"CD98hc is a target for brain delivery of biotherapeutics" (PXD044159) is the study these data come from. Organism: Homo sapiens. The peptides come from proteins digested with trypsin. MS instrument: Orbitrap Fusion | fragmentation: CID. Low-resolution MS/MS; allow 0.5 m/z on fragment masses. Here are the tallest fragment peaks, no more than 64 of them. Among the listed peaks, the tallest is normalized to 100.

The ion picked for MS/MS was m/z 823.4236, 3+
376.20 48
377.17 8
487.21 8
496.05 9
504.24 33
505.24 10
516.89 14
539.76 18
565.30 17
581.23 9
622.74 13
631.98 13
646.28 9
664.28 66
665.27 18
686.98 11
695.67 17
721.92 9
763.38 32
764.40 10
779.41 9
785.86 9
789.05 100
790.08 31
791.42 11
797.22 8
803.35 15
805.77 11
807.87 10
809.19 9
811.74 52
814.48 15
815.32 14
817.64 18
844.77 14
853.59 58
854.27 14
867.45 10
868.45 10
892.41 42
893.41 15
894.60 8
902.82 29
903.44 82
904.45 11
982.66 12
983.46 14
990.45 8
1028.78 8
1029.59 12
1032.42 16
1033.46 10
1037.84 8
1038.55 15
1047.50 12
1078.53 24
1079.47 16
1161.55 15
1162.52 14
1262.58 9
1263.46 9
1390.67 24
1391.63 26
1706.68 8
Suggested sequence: (+229.16)-TSFGPALEETQWEVC(+57.02)QK(+229.16)
Estimated confidence: 0.99
Theoretical neutral mass: 2467.2459 Da | Precursor mass error: +1.2 ppm | Backbone bonds with an ion: 11 of 16 | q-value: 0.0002 | Species: Homo sapiens | Precursor neutral mass: 2467.249 Da
Ion assignments: 376.20 y1 | 377.17 y1 M+1 | 487.21 y2-NH3 | 504.24 y2 | 505.24 y2 M+1 | 516.89 b8^2+ | 539.76 y6^2+ | 565.30 b3 | 581.23 b9^2+ | 622.74 b10-H2O^2+ | 631.98 b10^2+ | 646.28 y3-H2O | 664.28 y3 | 665.27 y3 M+1 | 686.98 b11-H2O^2+ | 695.67 b11^2+ | 763.38 y4 | 764.40 y4 M+1 | 789.05 b12^2+ | 817.64 parent-H2O^3+ | 853.59 b13^2+ | 892.41 y5 | 893.41 y5 M+1 | 902.82 b14^2+ | 903.44 b7 | 904.45 b7 M+1 | 983.46 b15^2+ | 1032.42 b8 | 1033.46 b8 M+1 | 1078.53 y6 | 1079.47 y6 M+1 | 1161.55 b9 | 1262.58 b10 | 1390.67 b11 | 1391.63 b11 M+1